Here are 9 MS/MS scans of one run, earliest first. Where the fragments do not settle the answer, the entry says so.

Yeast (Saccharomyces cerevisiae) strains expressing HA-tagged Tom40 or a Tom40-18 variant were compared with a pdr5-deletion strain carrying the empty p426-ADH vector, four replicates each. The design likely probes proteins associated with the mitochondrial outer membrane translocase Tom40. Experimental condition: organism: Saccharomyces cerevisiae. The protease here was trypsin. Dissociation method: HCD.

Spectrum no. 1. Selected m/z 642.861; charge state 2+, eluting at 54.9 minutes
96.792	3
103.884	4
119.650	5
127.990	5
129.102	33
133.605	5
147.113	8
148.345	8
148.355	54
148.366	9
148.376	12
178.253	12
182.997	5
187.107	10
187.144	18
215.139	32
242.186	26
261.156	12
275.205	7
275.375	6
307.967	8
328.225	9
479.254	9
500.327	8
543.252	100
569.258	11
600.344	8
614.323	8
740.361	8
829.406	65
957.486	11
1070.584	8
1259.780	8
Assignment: TILKPGVEAN[+0.9840]NK
Probability correct: 60%
Other candidates: TILKPGVEANN[+0.9840]K - 10%
These differ only in where the modification sits.
Ions assigned (top candidate):
147.11 → y1
261.16 → y2
829.41 → y8
479.25 → y9++
1070.58 → y10
215.14 → b2
328.23 → b3
129.10 → y1-H2O
187.14 → a2
569.26 → int PGVEAN[+0.9840]

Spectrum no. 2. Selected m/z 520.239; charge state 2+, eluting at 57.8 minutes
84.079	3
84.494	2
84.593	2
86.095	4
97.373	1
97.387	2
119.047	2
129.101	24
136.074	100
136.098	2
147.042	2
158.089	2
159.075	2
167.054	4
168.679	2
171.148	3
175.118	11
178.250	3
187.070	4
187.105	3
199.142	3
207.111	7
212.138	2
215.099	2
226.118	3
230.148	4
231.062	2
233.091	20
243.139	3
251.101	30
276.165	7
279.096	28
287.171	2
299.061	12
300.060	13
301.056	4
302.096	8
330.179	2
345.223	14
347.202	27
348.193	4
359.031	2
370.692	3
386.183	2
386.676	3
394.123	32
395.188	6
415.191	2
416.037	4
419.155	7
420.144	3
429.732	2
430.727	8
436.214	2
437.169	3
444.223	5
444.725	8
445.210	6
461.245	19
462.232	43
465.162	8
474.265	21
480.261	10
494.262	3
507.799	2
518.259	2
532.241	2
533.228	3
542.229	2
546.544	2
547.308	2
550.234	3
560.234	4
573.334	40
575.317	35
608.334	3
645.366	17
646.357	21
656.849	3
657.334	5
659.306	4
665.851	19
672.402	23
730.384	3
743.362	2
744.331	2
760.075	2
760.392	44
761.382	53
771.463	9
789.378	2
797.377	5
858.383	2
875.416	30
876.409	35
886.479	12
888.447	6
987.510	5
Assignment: YDDALN[+0.9840]ATR
Probability correct: 98%
Backbone bonds with an ion: 8 of 8
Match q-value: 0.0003
Residues the ladder does not order: none
Ions assigned:
175.12 → y1
276.17 → y2
347.20 → y3
462.23 → y4
575.32 → y5
646.36 → y6
761.38 → y7
876.41 → y8
279.10 → b2
394.12 → b3
465.16 → b4
330.18 → y3-NH3
444.22 → y4-H2O
445.21 → y4-NH3
743.36 → y7-H2O
858.38 → y8-H2O
560.23 → b5-H2O
251.10 → a2
437.17 → a4
159.08 → int DA-CO
187.07 → int DA
231.06 → int DD
302.10 → int DDA
86.10 → immonium L/I
136.07 → immonium Y

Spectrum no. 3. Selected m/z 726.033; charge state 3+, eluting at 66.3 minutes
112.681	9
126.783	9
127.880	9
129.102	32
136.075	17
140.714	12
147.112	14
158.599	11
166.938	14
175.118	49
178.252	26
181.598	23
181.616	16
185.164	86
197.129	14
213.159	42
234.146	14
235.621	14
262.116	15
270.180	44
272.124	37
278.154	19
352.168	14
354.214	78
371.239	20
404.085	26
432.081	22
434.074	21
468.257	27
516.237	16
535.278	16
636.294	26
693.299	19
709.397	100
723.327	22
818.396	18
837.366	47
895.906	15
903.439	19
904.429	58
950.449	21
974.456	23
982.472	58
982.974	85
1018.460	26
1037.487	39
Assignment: LVGVGN[+0.9840]GKEGNISINSGSGNSSK
Probability correct: 90%
Backbone bonds with an ion: 11 of 22
Residues the ladder does not order: L1-V2, G5-N6, G7-I12, G17-S21
Ions assigned:
147.11 → y1
234.15 → y2
636.29 → y7
723.33 → y8
837.37 → y9
950.45 → y10
1037.49 → y11
818.40 → y17++
904.43 → y19++
982.47 → y21++
213.16 → b2
270.18 → b3
129.10 → y1-H2O
895.91 → y19-NH3++
709.40 → b8-NH3
185.16 → a2
272.12 → int VGN[+0.9840]
982.97 → y21++ 13C

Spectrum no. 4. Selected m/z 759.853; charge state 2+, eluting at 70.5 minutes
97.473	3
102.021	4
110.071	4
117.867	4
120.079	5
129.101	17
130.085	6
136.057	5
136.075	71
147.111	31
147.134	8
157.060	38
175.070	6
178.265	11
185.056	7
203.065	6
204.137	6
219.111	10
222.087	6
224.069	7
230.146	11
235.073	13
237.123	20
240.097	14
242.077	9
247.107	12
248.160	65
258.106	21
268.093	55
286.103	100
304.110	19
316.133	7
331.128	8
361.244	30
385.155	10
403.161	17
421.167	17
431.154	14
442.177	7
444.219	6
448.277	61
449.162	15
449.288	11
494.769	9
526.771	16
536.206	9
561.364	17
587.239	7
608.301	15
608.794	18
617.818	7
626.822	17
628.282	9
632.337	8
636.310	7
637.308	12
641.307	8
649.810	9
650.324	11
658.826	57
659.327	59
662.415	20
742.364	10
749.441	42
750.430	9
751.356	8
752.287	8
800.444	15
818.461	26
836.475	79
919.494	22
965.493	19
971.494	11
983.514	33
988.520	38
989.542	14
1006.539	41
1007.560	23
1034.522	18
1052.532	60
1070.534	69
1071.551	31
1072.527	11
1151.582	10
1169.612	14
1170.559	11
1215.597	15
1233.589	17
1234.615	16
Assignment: DSTYS[-18.0106]M[+15.9949]SSTLSLTK
Probability correct: 60%
Other candidates: DST[-18.0106]YSM[+15.9949]SSTLSLTK - 15%; DSTYSM[+15.9949]S[-18.0106]STLSLTK - 10%
These differ only in where the modification sits.
Ions assigned (top candidate):
147.11 → y1
248.16 → y2
361.24 → y3
448.28 → y4
561.36 → y5
662.42 → y6
749.44 → y7
836.48 → y8
983.51 → y9
1052.53 → y10
526.77 → y10++
1215.60 → y11
608.30 → y11++
658.83 → y12++
203.07 → b2
304.11 → b3
536.21 → b5
129.10 → y1-H2O
130.09 → y1-NH3
230.15 → y2-H2O
818.46 → y8-H2O
965.49 → y9-H2O
1034.52 → y10-H2O
494.77 → y10-CH4SO++
626.82 → y12-CH4SO++
649.81 → y12-H2O++
185.06 → b2-H2O
286.10 → b3-H2O
449.16 → b4-H2O
175.07 → a2
235.07 → int M[+15.9949]S
136.08 → immonium Y
659.33 → y12++ 13C

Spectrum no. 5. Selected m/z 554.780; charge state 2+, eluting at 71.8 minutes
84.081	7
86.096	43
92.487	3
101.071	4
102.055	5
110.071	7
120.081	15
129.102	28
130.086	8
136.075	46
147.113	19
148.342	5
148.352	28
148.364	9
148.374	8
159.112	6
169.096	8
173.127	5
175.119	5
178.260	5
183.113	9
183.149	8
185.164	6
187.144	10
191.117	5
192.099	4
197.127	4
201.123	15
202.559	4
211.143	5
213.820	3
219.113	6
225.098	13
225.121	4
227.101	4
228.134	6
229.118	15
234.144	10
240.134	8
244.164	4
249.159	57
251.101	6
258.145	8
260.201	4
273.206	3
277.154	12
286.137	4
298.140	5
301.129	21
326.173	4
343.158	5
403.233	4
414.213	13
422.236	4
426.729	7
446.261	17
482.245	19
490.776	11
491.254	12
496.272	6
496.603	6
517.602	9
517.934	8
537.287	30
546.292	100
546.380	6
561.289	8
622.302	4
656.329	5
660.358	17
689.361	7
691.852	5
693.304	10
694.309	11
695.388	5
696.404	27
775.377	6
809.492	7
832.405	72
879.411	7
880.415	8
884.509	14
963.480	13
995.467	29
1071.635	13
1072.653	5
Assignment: LYGDVN[+0.9840]GLEK
Probability correct: 99%
Backbone bonds with an ion: 7 of 9
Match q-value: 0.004
Residues the ladder does not order: G7-E9
Ions assigned:
147.11 → y1
446.26 → y4
561.29 → y5
660.36 → y6
775.38 → y7
832.41 → y8
995.47 → y9
277.15 → b2
129.10 → y1-H2O
130.09 → y1-NH3
258.15 → y2-H2O
249.16 → a2
286.14 → int N[+0.9840]GL
84.08 → immonium K-NH3
86.10 → immonium L/I
102.06 → immonium E
136.08 → immonium Y

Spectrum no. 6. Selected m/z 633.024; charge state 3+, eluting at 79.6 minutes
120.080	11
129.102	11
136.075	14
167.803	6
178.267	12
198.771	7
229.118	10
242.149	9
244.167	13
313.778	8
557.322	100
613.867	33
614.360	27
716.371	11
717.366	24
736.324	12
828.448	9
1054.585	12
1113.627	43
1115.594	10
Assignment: AAVEEGILPGGGTALVKASR at M+1
Probability correct: 60%
Ions assigned:
1113.63 → y12
557.32 → y12++
613.87 → y13++
242.15 → b3
229.12 → int VE

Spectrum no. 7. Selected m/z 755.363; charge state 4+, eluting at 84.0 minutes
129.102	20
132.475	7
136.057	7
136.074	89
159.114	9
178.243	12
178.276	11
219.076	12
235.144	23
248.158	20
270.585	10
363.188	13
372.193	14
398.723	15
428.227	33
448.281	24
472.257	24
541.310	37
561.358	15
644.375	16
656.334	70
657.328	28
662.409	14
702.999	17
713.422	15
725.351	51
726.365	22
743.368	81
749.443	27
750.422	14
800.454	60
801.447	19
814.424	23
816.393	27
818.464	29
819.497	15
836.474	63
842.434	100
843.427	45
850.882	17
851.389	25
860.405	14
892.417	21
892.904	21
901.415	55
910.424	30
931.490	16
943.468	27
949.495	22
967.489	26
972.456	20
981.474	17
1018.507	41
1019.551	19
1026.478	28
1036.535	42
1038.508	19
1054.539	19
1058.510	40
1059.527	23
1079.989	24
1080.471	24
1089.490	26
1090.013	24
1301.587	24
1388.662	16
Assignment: RDGVLDSVTDQDSKDS[-18.0106]TYSMSSTLSLTK
Probability correct: 25%
Other candidates: RDGVLDSVTDQDSKD[-18.0106]STYSMSSTLSLTK - 15%; RDGVLDSVTDQDSKDSTYS[-18.0106]MSSTLSLTK - 15%; RDGVLDSVTDQDS[-18.0106]KDSTYSMSSTLSLTK - 10%
These differ only in where the modification sits.
Ions assigned (top candidate):
248.16 → y2
448.28 → y4
561.36 → y5
662.41 → y6
749.44 → y7
836.47 → y8
1054.54 → y10
428.23 → b4
541.31 → b5
656.33 → b6
743.37 → b7
372.19 → b7++
842.43 → b8
943.47 → b9
1058.51 → b10
1301.59 → b12
816.39 → b15++
850.88 → b16++
901.42 → b17++
1026.48 → b19++
129.10 → y1-H2O
818.46 → y8-H2O
949.50 → y9-H2O
1036.54 → y10-H2O
972.46 → y18-NH3++
1079.99 → y20-H2O++
1080.47 → y20-NH3++
725.35 → b7-H2O
363.19 → b7-H2O++
892.42 → b17-H2O++
892.90 → b17-NH3++
136.07 → immonium Y
851.39 → b16++ 13C

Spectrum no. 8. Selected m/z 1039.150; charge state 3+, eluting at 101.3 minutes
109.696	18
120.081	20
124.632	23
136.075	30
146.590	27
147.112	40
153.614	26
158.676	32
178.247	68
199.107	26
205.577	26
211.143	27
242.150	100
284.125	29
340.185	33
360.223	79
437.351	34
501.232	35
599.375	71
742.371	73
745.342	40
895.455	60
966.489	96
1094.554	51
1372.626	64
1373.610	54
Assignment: LQISDGQPTMC[+71.0371]QLEQDYQASDFSVNVK
Probability correct: 90%
Ions assigned:
147.11 → y1
360.22 → y3
895.46 → y8
966.49 → y9
1094.55 → y10
1372.63 → y12
242.15 → b2
742.37 → b7
1373.61 → b12
199.11 → int PT
120.08 → immonium F
136.08 → immonium Y

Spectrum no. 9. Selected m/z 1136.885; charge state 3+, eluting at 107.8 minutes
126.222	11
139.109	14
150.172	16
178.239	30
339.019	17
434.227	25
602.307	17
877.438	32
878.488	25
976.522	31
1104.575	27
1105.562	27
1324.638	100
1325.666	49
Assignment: VMQTAAFSLAEVSYATGENIGYQVQESVSTAR at M+1
Probability correct: 45%
Other candidates: VMQTAAFSLAEVSYATGENIGYQ[+0.9840]VQESVSTAR - 10%
A deamidated peptide is hard to tell from a heavier isotope of the unmodified one.
Ions assigned (top candidate):
877.44 → y8
976.52 → y9
1104.58 → y10
1324.64 → y12
602.31 → b6